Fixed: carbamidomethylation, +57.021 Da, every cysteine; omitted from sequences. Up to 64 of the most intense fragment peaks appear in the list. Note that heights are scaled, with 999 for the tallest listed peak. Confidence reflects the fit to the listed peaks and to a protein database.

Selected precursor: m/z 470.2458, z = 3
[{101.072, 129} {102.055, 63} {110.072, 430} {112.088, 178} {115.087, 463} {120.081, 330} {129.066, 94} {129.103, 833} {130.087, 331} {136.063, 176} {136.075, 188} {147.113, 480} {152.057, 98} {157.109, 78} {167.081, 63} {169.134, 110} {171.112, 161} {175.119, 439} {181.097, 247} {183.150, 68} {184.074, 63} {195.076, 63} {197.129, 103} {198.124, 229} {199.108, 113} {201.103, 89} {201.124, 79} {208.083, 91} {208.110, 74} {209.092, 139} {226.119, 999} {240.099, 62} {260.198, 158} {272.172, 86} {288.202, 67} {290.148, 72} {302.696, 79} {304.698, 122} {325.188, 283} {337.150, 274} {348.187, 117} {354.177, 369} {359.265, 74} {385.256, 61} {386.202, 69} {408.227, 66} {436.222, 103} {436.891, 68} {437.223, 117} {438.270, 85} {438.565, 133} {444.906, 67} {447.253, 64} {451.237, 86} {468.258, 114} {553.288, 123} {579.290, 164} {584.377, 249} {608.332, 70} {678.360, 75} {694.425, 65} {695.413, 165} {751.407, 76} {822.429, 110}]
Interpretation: QVGPEFRSDVFK
ID confidence: 90%
Modified residues: none
Calculated monoisotopic mass: 1407.7147 Da
Intensity explained: 24%
Bonds covered: 4 of 11
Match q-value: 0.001
From protein: Prefoldin subunit (NCU02248, Q7S5B6)
Species: Neurospora crassa
Neutral mass: 1407.716 Da
What each peak is:
  101.072 a1
  102.055 imm E
  112.088 imm R-NH3
  120.081 imm F
  129.103 y1-H2O
  130.087 y1-NH3
  147.113 y1
  197.129 y3²⁺
  451.237 b8²⁺
  751.407 y6

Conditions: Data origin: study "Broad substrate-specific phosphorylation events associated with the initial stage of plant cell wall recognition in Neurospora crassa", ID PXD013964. Species: Neurospora crassa. Proteins were digested with trypsin. MS/MS acquired on Q Exactive.